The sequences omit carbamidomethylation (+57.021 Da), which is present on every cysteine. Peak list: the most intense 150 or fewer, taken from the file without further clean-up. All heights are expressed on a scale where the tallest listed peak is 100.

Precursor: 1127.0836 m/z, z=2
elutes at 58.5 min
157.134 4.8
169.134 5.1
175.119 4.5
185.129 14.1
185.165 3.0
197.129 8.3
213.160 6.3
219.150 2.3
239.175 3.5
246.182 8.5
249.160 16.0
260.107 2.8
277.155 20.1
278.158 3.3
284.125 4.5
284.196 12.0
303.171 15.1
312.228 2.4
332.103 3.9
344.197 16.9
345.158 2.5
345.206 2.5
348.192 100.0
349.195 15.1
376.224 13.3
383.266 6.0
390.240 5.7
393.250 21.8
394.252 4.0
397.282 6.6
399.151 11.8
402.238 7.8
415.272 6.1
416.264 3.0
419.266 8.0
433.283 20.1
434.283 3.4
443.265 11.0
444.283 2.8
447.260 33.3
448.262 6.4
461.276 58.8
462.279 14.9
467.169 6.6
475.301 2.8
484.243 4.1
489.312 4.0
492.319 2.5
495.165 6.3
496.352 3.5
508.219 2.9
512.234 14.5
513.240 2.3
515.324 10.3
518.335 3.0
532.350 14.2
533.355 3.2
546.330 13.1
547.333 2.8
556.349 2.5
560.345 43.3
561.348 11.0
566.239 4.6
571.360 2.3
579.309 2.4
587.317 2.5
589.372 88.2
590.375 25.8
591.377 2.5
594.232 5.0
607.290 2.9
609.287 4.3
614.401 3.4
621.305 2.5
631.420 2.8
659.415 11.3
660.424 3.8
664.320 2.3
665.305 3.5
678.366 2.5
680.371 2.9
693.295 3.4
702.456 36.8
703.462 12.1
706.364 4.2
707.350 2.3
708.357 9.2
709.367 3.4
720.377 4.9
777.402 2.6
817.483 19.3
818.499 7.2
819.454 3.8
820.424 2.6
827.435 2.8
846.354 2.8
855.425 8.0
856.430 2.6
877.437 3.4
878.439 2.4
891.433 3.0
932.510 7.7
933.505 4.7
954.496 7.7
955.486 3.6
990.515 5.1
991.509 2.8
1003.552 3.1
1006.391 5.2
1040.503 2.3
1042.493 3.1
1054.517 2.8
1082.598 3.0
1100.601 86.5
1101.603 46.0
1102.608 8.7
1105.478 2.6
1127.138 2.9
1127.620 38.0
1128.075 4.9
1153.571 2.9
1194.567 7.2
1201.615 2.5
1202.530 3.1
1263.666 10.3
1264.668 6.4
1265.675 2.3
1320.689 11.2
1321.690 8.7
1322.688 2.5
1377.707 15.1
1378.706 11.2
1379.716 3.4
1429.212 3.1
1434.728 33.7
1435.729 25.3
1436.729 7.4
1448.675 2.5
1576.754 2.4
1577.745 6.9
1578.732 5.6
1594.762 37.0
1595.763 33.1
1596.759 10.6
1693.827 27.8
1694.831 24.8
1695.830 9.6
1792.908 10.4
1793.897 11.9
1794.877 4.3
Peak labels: 246.182 [y2], 393.250 [y3], 492.319 [y4], 589.372 [y5], 702.456 [y6], 817.483 [y7], 932.510 [y8], 1003.552 [y9], 1100.601 [y10], 1263.666 [y11], 1320.689 [y12], 1377.707 [y13], 1434.728 [y14], 1594.762 [y15], 1693.827 [y16], 1792.908 [y17], 185.129 [b2], 348.192 [b3], 461.276 [b4], 560.345 [b5], 659.415 [b6], 990.515 [b10], 1153.571 [b11], 376.224 [y3-NH3], 1082.598 [y10-H2O], 1576.754 [y15-H2O], 1577.745 [y15-NH3], 443.265 [b4-H2O], 157.134 [a2], 433.283 [a4], 532.350 [a5], 631.420 [a6], 169.134 [int PV-CO], 185.165 [int IV-CO], 197.129 [int PV], 213.160 [int IV], 249.160 [int LY-CO], 260.107 [int VC], 277.155 [int LY], 284.125 [int PAD], 312.228 [int IVV], 332.103 [int CGGG], 344.197 [int PVF], 390.240 [int LYI], 399.151 [int PADD], 489.312 [int LYIV], 512.234 [int PADDL], 609.287 [int PADDLP], 278.158 [int LY 13C], 349.195 [b3 13C], 394.252 [y3 13C], 434.283 [a4 13C], 462.279 [b4 13C], 513.240 [int PADDL 13C], 533.355 [a5 13C], 561.348 [b5 13C], 590.375 [y5 13C], 591.377 [y5 13C2], 703.462 [y6 13C], 1101.603 [y10 13C], 1102.608 [y10 13C2], 1264.668 [y11 13C], 1265.675 [y11 13C2], 1321.690 [y12 13C], 1322.688 [y12 13C2], 1378.706 [y13 13C], 1379.716 [y13 13C2], 1435.729 [y14 13C], 1436.729 [y14 13C2], 1595.763 [y15 13C], 1596.759 [y15 13C2], 1694.831 [y16 13C], 1695.830 [y16 13C2], 1793.897 [y17 13C]
Candidate peptides:
* ALYIVVCGGGYPADDLPVFVK | 99%
PTMs: only the fixed ones | Molecular formula: C106H161N23O29S | Calculated monoisotopic mass: 2252.1551 Da | Share of listed intensity explained: 75% | Bonds covered: 18 of 20 | Organism: Frankia alni | Precursor neutral mass: 2252.153 Da | Order not shown by the fragments: A1-L2, V20-K21

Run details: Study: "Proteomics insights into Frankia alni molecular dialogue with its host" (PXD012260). Taxon: Frankia alni ACN14a. Digestion of the proteins employed trypsin. Instrument = Q Exactive.